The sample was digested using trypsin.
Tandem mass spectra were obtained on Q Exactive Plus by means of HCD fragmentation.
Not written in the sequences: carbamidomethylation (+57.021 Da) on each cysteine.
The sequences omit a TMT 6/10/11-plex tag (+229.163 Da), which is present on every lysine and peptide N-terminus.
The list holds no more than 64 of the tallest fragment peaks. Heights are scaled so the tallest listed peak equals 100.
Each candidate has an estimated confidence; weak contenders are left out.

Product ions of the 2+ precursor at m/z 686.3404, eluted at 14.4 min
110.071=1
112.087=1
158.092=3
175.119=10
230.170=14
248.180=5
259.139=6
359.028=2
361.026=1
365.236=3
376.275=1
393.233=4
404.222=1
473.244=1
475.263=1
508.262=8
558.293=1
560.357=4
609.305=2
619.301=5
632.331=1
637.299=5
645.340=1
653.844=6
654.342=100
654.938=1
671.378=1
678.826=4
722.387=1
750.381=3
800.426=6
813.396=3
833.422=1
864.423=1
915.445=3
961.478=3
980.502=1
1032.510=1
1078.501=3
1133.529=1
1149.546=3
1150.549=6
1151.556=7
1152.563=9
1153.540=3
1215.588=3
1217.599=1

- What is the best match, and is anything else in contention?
  - YDELM(ox)AGATR - 99%

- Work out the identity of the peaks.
  112.09 (R-NH3 immonium), 158.09 (y1-NH3), 175.12 (y1), 230.17 (cleaved tag), 259.14 (y2-NH3), 365.24 (a1), 393.23 (b1), 404.22 (y4), 475.26 (y5), 508.26 (b2), 609.31 (a3), 619.30 (b3-H2O), 637.30 (b3), 654.34 (parent-CH4SO++), 671.38 (y7-CH4SO), 722.39 (a4), 750.38 (b4), 800.43 (y8-CH4SO), 833.42 (b5-CH4SO), 864.42 (y8), 915.45 (y9-CH4SO), 961.48 (b7-CH4SO), 1078.50 (b8-H2O)

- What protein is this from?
  Undecaprenyl-diphosphatase (uppP, A0A5P6N978), residues 208 to 217.

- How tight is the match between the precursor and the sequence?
  Calculated m/z 686.3424 implies an error of -3.0 ppm.